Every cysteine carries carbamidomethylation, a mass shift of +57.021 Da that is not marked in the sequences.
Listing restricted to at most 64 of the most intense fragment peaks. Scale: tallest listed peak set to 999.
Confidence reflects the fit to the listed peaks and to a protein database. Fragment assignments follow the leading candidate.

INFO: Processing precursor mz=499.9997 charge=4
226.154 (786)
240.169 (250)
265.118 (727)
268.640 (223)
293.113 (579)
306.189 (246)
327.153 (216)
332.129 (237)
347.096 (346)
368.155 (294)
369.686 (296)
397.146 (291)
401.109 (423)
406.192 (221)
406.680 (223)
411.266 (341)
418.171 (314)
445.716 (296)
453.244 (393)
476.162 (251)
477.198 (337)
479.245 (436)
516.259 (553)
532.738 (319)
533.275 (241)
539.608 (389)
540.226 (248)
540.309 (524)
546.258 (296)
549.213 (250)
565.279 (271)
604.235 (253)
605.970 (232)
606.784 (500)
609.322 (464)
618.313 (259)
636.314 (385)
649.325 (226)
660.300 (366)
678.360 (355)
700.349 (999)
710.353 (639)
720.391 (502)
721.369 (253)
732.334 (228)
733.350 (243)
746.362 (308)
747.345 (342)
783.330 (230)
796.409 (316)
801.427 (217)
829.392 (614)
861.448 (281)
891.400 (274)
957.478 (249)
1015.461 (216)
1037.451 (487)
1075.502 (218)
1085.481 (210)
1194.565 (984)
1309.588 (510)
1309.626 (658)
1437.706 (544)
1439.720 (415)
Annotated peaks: no assignments
Candidate: none found

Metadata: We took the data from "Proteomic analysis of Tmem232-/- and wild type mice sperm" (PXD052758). The sample was prepared from Mus musculus. Recorded for this sample: material: sperm from caudal epididymis; time: 8 weeks old; multiplexed genotypes: Tmem232 knockout and wild type. The proteins were cleaved with trypsin. The data come from timsTOF Pro. The peak lists were processed by MaxQuant, which moves fragments of known charge to their 1+ m/z.